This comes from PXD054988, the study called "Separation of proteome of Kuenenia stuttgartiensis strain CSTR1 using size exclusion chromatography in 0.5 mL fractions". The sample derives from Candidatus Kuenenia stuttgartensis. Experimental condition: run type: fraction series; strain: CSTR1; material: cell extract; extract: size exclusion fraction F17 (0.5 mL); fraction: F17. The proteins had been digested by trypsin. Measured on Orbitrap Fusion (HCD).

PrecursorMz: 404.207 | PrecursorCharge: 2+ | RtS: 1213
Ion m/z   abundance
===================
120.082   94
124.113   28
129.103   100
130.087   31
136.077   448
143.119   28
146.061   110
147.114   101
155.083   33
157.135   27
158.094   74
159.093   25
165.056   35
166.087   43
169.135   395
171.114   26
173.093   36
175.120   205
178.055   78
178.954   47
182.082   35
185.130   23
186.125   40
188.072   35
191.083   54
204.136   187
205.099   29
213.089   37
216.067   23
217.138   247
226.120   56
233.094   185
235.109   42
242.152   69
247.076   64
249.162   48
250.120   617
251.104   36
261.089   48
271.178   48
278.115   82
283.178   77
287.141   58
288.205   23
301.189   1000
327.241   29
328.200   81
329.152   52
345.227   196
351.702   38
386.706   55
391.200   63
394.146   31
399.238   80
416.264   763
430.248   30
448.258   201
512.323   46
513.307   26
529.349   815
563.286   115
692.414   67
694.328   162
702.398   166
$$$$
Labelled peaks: 147.114: y1, 204.136: y2, 301.189: y3, 448.258: y4, 563.286: y5, 694.328: y6, 129.103: y1-H2O, 130.087: y1-NH3, 186.125: y2-H2O, 283.178: y3-H2O, 430.248: y4-H2O, 217.138: a2, 394.146: internal MDF, 120.082: imm F
Likeliest peptide: IMDFPGK 99%
PTMs: none
Calculated monoisotopic mass: 806.3997 Da
Explained intensity: 30%
Cleavages seen: 6 of 6
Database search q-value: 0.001
Organism: Kuenenia stuttgartiensis
Order not shown by the fragments: none